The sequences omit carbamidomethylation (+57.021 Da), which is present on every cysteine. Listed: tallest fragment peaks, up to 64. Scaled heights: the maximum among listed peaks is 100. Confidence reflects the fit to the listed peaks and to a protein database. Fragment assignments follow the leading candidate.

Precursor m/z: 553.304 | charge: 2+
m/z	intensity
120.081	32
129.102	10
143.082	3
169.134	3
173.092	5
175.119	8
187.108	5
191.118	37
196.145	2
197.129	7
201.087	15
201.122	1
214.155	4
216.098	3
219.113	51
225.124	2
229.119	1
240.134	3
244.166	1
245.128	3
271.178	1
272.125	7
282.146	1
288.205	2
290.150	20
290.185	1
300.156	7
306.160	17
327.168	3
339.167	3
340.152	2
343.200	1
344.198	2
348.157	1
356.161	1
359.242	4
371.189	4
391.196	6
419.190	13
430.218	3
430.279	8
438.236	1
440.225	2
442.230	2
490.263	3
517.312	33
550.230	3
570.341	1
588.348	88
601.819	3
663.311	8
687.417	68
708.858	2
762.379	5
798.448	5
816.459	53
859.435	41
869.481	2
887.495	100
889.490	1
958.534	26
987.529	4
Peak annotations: imm(F) (120.081), internal AA (143.082), internal AE-CO (173.092), y_1 (175.119), a_2 (191.118), internal AE (201.087), internal EV-CO (201.122), b_2 (219.113), internal EV (229.119), y_2-NH3 (271.178), internal AAE (272.125), internal AEV-H2O (282.146), y_2 (288.205), b_3 (290.150), internal AEV (300.156), internal SAAL (343.200), y_3 (359.242), a_4 (391.196), b_4 (419.190), y_4 (430.279), y_5 (517.312), y_6-H2O (570.341), y_6 (588.348), y_7 (687.417), y_8-H2O (798.448), y_8 (816.459), y_9-H2O (869.481), y_9 (887.495), y_10 (958.534)
Sequence: FAAEVASAALR
Assignment confidence: confident
Modifications: none
Molecular formula: C49H80N14O15
Bonds covered: 10 of 10
Protein match: Proteasome activator complex subunit 4B-like (LOC113498779, A0A7E5W289)
Location: 1420-1430
Protein's organism: Trichoplusia ni
Observed mass: 1104.593 Da
Order taken from the database: none

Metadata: Organisms in this study: Spodoptera frugiperda and Trichoplusia ni. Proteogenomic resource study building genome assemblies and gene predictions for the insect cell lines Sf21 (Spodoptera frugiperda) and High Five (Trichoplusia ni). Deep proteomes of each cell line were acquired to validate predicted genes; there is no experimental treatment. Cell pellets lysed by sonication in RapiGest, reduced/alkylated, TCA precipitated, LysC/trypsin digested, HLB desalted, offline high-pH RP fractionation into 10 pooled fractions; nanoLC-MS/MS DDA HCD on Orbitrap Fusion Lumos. Experimental condition: strain: High Five; material: cells; extract: tryptic peptides, high pH reversed-phase prefractionated; method: MaxQuant Andromeda peak list, HCD FTMS. Proteolysis: trypsin. Fragment m/z values are singly charged equivalents where a charge could be assigned, and as recorded otherwise.